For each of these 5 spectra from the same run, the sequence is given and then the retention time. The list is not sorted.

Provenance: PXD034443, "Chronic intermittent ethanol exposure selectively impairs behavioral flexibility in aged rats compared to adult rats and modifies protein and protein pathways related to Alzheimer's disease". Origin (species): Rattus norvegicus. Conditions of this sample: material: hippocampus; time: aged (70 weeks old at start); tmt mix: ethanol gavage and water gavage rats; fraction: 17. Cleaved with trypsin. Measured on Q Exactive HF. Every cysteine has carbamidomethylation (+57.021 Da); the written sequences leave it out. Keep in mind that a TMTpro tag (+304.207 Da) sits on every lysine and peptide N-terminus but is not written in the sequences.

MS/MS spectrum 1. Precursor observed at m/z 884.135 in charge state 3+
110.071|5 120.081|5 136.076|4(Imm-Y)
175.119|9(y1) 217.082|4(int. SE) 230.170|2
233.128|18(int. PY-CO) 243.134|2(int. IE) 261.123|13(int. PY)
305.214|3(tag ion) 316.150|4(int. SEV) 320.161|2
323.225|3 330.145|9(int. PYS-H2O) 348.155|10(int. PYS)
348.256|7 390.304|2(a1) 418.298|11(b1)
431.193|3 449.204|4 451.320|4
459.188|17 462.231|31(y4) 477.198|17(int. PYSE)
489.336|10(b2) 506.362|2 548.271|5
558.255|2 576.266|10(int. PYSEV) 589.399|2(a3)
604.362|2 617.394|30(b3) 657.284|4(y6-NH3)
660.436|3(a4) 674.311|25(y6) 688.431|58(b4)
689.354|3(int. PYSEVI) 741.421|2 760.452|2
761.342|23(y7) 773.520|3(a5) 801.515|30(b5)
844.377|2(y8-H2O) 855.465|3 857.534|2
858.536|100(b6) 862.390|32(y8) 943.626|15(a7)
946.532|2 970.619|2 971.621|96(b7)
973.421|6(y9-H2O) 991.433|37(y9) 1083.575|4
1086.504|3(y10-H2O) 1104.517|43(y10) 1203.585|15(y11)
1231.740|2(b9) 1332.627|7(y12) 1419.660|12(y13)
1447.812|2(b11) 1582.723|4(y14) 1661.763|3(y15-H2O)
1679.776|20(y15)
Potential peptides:
- LAQALGLPYSEVIETSPDGTER (99%)
RT: 91.9 min

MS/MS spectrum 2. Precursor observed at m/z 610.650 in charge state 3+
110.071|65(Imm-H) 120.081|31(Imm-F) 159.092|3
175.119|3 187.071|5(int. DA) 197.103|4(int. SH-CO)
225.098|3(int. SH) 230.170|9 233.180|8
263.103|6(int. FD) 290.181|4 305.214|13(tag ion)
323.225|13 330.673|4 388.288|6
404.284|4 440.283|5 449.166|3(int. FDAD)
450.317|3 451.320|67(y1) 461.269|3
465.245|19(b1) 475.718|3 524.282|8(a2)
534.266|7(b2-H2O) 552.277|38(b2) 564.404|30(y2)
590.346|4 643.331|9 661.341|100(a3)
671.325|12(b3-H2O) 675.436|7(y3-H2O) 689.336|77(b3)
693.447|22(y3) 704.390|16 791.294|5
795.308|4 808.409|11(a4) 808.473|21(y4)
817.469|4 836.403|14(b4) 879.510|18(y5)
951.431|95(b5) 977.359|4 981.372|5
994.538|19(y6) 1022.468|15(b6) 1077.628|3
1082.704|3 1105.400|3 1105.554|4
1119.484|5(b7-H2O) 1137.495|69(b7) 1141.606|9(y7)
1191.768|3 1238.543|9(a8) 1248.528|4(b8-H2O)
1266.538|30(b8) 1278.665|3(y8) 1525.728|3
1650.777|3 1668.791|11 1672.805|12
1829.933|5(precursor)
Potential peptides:
- CSHFDADEIK (99%)
RT: 42.6 min

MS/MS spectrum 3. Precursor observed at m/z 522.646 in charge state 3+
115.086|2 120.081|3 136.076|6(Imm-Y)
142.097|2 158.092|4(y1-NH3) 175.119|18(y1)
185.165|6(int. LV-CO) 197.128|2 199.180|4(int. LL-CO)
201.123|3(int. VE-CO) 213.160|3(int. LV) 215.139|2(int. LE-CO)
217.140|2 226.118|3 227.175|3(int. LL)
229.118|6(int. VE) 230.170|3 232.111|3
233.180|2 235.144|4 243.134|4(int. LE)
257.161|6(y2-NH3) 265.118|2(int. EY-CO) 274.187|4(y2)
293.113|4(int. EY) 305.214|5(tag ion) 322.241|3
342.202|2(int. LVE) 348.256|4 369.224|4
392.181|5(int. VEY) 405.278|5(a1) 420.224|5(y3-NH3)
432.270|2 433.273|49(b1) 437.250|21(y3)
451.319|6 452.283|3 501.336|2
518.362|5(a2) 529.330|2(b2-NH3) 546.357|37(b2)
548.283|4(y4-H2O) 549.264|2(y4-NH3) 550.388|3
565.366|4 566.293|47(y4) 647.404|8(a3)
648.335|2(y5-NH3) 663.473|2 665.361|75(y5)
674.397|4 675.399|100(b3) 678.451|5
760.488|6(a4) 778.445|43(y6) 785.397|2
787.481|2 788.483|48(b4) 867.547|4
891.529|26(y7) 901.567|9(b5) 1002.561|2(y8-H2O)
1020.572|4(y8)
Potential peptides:
- QLELLVEYVR (99%)
RT: 90.0 min

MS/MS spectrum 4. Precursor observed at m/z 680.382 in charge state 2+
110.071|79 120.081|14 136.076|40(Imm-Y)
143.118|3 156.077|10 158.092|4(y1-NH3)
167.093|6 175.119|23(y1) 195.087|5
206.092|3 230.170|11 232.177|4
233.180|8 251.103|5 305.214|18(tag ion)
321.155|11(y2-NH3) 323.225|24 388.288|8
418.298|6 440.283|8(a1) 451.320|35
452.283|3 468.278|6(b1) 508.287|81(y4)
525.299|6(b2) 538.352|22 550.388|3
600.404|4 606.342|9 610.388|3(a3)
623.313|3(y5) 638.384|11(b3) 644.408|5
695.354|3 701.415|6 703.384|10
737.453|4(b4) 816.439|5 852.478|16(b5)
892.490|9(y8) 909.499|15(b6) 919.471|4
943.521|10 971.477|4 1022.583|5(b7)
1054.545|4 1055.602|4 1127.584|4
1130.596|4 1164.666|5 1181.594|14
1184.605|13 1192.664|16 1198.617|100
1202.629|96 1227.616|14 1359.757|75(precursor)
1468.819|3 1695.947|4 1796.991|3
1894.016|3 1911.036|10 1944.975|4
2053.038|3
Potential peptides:
- YGIVDGIYR (99%)
RT: 64.3 min

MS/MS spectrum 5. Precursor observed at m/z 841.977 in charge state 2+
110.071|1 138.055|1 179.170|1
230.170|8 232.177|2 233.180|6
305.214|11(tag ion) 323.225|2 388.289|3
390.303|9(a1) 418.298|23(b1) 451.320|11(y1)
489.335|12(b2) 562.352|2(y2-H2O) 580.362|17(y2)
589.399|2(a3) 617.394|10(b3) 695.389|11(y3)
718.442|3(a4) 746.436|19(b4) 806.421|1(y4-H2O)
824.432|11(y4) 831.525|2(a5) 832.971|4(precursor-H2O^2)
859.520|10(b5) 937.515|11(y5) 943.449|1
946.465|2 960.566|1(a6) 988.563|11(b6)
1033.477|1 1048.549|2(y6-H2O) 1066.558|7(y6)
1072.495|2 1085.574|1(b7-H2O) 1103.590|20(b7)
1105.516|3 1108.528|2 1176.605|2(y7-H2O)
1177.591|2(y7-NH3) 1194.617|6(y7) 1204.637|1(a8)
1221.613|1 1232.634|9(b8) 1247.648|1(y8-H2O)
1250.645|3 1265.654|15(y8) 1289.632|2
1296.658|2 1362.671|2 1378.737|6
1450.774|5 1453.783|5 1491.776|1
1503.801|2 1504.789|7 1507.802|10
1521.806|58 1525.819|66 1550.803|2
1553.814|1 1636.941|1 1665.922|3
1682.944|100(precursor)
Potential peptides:
- LAQELEDEK (99%)
RT: 61.7 min